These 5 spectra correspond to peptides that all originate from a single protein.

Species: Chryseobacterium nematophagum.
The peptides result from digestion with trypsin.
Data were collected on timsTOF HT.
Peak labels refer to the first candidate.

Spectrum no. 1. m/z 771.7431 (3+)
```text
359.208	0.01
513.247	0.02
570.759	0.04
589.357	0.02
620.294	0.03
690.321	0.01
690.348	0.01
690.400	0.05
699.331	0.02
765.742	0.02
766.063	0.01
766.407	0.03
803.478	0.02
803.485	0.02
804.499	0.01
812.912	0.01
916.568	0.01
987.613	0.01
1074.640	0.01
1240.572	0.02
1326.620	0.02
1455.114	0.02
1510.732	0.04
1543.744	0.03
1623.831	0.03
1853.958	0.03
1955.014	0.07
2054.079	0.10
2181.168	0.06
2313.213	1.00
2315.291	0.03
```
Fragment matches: 589.36 (y5), 690.40 (y6 +T), 803.49 (y7 +L), 916.57 (y8 +L), 987.61 (y9 +A), 1074.64 (y10 +S), 1853.96 (y17), 1955.01 (y18 +T), 2054.08 (y19 +V), 359.21 (b3 +MKV), 513.25 (b9^2), 570.76 (b10^2 +D), 620.29 (b11^2 +V), 1326.62 (b12 +S), 699.33 (b13^2 +A), 1510.73 (b14 +L), 1623.83 (b15 +L), 690.32 (b13-18^2), 765.74 (precursor-18^3), 766.06 (precursor-17^3), 2313.21 (precursor)
Possible identities:
1. MKVTAQNHDDVSALLTVTLEK	very high, 99%

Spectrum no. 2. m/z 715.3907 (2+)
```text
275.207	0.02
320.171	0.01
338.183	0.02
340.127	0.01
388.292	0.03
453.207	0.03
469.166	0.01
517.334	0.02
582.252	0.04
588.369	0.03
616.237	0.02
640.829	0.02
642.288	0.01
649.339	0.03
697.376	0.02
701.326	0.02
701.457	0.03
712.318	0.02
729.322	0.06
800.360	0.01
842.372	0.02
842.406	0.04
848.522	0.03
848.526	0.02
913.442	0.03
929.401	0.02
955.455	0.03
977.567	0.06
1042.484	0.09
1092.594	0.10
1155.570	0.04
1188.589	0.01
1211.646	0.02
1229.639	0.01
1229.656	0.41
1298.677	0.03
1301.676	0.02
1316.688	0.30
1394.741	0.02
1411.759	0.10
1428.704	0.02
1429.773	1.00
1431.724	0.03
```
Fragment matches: 275.21 (y2 +KK), 388.29 (y3 +L), 517.33 (y4 +E), 588.37 (y5 +A), 701.46 (y6 +L), 848.52 (y7 +F), 977.57 (y8 +E), 1092.59 (y9 +D), 1229.66 (y10 +H), 1316.69 (y11 +S), 338.18 (b3 +ISH), 453.21 (b4 +D), 582.25 (b5 +E), 729.32 (b6 +F), 842.41 (b7 +L), 913.44 (b8 +A), 1042.48 (b9 +E), 1155.57 (b10 +L), 1211.65 (y10-18), 1298.68 (y11-18), 320.17 (b3-18), 701.33 (a6), 1429.77 (precursor), 340.13 (internal SHD), 469.17 (internal SHDE)
Possible identities:
1. ISHDEFLAELKK	very high, 99%

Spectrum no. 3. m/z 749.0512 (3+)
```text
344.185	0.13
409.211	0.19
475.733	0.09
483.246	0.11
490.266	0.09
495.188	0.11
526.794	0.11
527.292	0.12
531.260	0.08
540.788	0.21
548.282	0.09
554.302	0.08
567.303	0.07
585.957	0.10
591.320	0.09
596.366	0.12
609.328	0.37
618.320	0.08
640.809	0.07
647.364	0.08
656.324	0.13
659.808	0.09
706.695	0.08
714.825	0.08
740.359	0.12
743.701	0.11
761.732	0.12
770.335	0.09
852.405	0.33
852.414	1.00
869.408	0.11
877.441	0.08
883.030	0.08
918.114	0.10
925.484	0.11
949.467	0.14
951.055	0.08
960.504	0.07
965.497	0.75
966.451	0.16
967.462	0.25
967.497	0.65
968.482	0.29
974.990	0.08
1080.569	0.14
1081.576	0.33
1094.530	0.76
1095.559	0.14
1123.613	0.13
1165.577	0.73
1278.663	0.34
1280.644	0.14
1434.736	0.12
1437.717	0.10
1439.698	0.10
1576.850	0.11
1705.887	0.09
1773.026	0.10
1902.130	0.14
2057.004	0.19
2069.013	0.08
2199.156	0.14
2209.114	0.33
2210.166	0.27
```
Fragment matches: 409.21 (y3 +FDK), 609.33 (y5 +SL), 852.41 (y7 +DQ), 965.50 (y8 +L), 483.25 (y8^2), 1094.53 (y9 +E), 1165.58 (y10 +A), 1278.66 (y11 +L), 490.27 (b4), 740.36 (b6 +YS), 967.50 (b8 +LN), 1080.57 (b9 +L), 540.79 (b9^2), 1280.64 (b11 +AE), 591.32 (y5-18), 949.47 (b8-18), 475.73 (b8-17^2), 567.30 (b10-18^2)
Possible identities:
1. VKDFYSLNLAELDQSLFDK	very high, 99%

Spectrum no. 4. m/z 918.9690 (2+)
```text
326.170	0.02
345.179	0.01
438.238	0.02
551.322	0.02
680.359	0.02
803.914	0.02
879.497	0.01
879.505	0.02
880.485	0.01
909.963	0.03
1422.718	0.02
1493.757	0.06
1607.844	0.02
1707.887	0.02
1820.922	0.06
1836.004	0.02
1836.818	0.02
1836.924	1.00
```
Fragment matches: 438.24 (y4), 551.32 (y5 +L), 680.36 (y6 +E), 879.50 (y8 +AK), 1422.72 (y13), 1493.76 (y14 +A), 803.91 (y15^2 +L), 1707.89 (y16 +T), 326.17 (b3-18), 909.96 (precursor-18^2), 1836.92 (precursor)
Possible identities:
1. ETLAGDEELAKELGFSK	very high, 99%

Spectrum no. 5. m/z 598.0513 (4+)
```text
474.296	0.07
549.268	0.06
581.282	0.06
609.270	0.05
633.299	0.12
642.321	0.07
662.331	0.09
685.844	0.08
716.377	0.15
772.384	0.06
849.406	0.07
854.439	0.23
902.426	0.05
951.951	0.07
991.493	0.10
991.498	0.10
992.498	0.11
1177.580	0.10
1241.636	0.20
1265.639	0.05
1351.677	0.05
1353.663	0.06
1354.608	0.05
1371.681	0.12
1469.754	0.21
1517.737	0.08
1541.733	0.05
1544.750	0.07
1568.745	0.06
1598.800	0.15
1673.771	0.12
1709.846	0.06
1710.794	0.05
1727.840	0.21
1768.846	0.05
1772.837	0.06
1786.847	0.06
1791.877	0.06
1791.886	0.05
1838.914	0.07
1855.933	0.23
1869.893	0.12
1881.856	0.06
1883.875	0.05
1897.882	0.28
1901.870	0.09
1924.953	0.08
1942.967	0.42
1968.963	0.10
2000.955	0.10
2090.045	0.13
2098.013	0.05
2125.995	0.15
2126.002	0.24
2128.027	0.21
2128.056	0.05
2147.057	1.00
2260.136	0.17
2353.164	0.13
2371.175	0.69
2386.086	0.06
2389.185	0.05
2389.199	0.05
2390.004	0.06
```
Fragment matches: 474.30 (y4), 854.44 (y7 +HNE), 991.50 (y8 +H), 1241.64 (y10 +HL), 685.84 (y11^2 +E), 1469.75 (y12 +V), 1598.80 (y13 +E), 1727.84 (y14 +E), 1855.93 (y15 +K), 1942.97 (y16 +S), 2090.05 (y17 +F), 2147.06 (y18 +G), 2260.14 (y19 +L), 1786.85 (b15), 1353.66 (y11-17), 1838.91 (y15-17), 1924.95 (y16-18), 902.43 (b8-18), 1517.74 (b13-18), 1768.85 (b15-18), 1897.88 (b16-18), 2126.00 (b18-18), 2389.19 (precursor), 992.50 (y8 M+1)
Possible identities:
1. ELGFSKEEVEHLHHNEVEVK	very high, 99%

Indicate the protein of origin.
Trigger factor (D1631_06480, A0A3M7LB21).

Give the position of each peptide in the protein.
MKVTAQNHDDVSALLTVTLEK (1-21), ETLAGDEELAKELGFSK (214-230), ELGFSKEEVEHLHHNEVEVK (225-244), VKDFYSLNLAELDQSLFDK (245-263), ISHDEFLAELKK (433-444).

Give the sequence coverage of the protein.
19% coverage, from 83 of 444 residues.